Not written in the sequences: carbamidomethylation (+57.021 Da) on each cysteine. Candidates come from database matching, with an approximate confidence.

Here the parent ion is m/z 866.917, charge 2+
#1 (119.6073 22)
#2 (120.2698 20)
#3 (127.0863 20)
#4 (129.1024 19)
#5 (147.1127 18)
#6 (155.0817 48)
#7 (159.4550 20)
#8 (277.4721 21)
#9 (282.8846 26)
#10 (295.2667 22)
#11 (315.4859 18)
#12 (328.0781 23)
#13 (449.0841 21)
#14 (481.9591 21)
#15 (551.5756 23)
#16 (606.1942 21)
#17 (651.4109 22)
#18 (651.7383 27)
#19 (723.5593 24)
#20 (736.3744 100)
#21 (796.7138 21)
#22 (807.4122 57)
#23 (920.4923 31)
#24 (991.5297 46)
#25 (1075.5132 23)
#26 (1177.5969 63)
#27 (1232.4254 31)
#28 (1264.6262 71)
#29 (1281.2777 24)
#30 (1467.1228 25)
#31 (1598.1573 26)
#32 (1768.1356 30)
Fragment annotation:
y_8	736.37
y_9 +A	807.41
y_10 +L	920.49
y_11 +A	991.53
y_13 +GE	1177.60
y_14 +S	1264.63
b_2 +GP	155.08
a_2	127.09
Ranking:
- GPAGGESGEALAGTGGAFAR | 90%
Chemical formula: C72H113N23O27
Calculated monoisotopic mass: 1731.8176 Da
Share of listed intensity explained: 44%
Cleavages seen: 7 of 19
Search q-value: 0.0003
From protein: WAS protein family homolog 1 (WASH6P, A0A671VWF9)
Taxon: Sparus aurata
Order taken from the database: G1-P2, A3-E6, G8-E9, G13-R20

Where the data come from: Material from Sparus aurata was analysed. Sample conditions: material: skin mucus; treatment: hypoxia. Protease for the digest: trypsin. MS/MS acquired on Q Exactive.